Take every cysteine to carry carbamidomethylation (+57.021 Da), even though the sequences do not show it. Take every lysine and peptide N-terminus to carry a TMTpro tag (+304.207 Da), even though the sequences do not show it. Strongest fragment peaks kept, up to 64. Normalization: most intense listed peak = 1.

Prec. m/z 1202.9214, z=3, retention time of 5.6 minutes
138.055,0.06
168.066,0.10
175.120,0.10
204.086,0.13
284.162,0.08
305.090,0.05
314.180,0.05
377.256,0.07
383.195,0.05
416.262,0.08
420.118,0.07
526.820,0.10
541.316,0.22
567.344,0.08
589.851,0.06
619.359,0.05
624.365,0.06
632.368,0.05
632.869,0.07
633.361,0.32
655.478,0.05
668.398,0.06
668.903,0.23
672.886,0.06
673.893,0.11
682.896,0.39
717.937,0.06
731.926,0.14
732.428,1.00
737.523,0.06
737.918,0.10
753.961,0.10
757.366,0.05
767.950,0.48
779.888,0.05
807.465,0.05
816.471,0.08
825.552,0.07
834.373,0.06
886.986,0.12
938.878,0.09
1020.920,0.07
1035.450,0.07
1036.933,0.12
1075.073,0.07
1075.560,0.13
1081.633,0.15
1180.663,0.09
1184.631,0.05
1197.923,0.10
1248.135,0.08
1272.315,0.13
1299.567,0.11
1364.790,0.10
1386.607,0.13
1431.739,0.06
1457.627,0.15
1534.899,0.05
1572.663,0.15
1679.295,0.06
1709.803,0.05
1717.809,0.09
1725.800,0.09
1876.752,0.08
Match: KSPCPSVVAPVCGSDASTYSNECELQR - 0.99
Chemical formula: C138[13C]14H246N38[15N]4O52S3 | Source protein: Agrin (AGRN, O00468) | Protein's organism: Homo sapiens | Neutral mass: 3605.742 Da | Order not fixed by the main ion series: S2-C4, C12-S14, T18-Y19, S20-N21, E22-E24, L25-Q26
Identified fragments: 175.120 is y1 | 416.262 is y3 | 834.373 is y6 | 1035.450 is y8 | 1299.567 is y10 | 1386.607 is y11 | 1457.627 is y12 | 1572.663 is y13 | 1876.752 is y16 | 938.878 is y16++ | 1036.933 is y18++ | 737.523 is b1 | 1081.633 is b4 | 541.316 is b4++ | 589.851 is b5++ | 633.361 is b6++ | 1364.790 is b7 | 682.896 is b7++ | 732.428 is b8++ | 1534.899 is b9 | 767.950 is b9++ | 816.471 is b10++ | 1075.560 is b15++ | 624.365 is b6-H2O++ | 673.893 is b7-H2O++ | 807.465 is b10-H2O++ | 284.162 is int(PSV) | 305.090 is int(CGS) | 420.118 is int(CGSD)

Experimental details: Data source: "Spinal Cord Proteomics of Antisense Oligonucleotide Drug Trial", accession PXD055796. Organism(s): Homo sapiens. The sample: run type: fraction series; material: spinal cord tissue; extract: high-pH reversed-phase peptide fraction; fraction: 87. Digestion protease: trypsin. The measurements used Orbitrap Astral as the mass spectrometer and HCD for fragmentation.